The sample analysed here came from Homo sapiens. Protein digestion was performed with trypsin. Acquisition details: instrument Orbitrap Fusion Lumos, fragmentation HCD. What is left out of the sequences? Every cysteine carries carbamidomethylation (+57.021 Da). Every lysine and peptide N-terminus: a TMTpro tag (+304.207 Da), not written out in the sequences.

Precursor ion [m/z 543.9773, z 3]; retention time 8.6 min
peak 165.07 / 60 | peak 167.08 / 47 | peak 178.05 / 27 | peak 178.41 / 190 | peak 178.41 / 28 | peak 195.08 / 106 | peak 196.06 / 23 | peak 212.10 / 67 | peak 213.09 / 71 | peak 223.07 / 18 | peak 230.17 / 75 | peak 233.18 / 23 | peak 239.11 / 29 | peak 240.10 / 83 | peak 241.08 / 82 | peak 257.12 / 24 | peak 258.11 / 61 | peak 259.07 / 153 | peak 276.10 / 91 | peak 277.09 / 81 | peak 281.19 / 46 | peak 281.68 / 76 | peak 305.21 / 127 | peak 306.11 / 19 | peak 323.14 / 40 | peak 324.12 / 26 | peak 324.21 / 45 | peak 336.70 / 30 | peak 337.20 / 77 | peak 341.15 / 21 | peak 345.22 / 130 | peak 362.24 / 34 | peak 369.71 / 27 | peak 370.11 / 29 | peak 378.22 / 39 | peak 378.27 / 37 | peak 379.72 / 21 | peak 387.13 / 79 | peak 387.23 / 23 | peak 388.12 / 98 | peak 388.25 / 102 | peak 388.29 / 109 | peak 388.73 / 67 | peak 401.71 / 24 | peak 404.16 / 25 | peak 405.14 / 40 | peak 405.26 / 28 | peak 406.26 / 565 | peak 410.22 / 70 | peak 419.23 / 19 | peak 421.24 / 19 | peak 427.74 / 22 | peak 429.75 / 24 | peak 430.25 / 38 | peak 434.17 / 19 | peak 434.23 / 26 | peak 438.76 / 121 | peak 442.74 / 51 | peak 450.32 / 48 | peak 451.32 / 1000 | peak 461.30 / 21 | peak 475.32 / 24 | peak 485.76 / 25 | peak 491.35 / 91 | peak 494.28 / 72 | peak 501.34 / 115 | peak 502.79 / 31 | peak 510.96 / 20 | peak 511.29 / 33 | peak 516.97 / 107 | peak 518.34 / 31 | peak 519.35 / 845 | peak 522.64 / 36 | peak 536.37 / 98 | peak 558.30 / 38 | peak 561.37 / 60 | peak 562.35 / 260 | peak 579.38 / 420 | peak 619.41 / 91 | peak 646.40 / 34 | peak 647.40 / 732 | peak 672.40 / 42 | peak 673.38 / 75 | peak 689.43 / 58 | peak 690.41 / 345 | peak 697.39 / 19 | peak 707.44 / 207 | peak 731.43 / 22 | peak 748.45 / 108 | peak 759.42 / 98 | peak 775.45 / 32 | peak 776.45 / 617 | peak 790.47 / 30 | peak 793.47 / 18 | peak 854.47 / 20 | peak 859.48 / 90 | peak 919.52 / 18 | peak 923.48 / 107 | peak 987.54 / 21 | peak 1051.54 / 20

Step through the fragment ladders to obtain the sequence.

The uncharged mass of the precursor at m/z 543.9773 (3+) is 1628.910 Da.

The y series goes from the C-terminus, and its starting value is water plus a proton (19.018):
y1 451.32: +432.30 = K(+304.21)
y2 579.38: +128.06 = Q
y3 707.44: +128.06 = Q
y4 854.47: +147.03 = M(+15.99)
The gap from the last y ion to the whole peptide (MH+) is 775.45, which corresponds to a gap of unknown composition

b-ion ladder, read starting at the N-terminus, from a single proton (1.007):
b1 406.26: +405.25 = T with the terminal +304.21
b2 519.35: +113.09 = L/I
b3 647.40: +128.05 = Q
b4 776.45: +129.05 = E
b5 923.48: +147.03 = M(+15.99)
b6 1051.54: +128.06 = Q
MH+ - H2O - last b ion: 560.37 = a mass that would fit K(+304.21) + Q

Peptide match TIQEM[Oxidation]QQK; calc. mass 1628.905 Da. Note that the steps do not separate L from I.

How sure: confident, 99%
Peak assignments: 451.32 = y1, 579.38 = y2, 707.44 = y3, 854.47 = y4, 427.74 = y4++, 406.26 = b1, 519.35 = b2, 647.40 = b3, 776.45 = b4, 923.48 = b5, 1051.54 = b6, 561.37 = y2-H2O, 562.35 = y2-NH3, 281.68 = y2-NH3++, 689.43 = y3-H2O, 690.41 = y3-NH3, 790.47 = y4-CH4SO, 419.23 = y4-NH3++, 919.52 = y5-CH4SO, 501.34 = b2-H2O, 759.42 = b4-NH3, 859.48 = b5-CH4SO, 987.54 = b6-CH4SO, 378.27 = a1, 491.35 = a2, 619.41 = a3, 748.45 = a4, 522.64 = precursor-CH4SO+++, 240.10 = int. QE-H2O, 257.12 = int. QQ, 258.11 = int. QE, 259.07 = int. EM[Oxidation]-H2O, 276.10 = int. M[Oxidation]Q, 277.09 = int. EM[Oxidation], 387.13 = int. QEM[Oxidation]-H2O, 404.16 = int. M[Oxidation]QQ, 405.14 = int. QEM[Oxidation], 305.21 = tag ion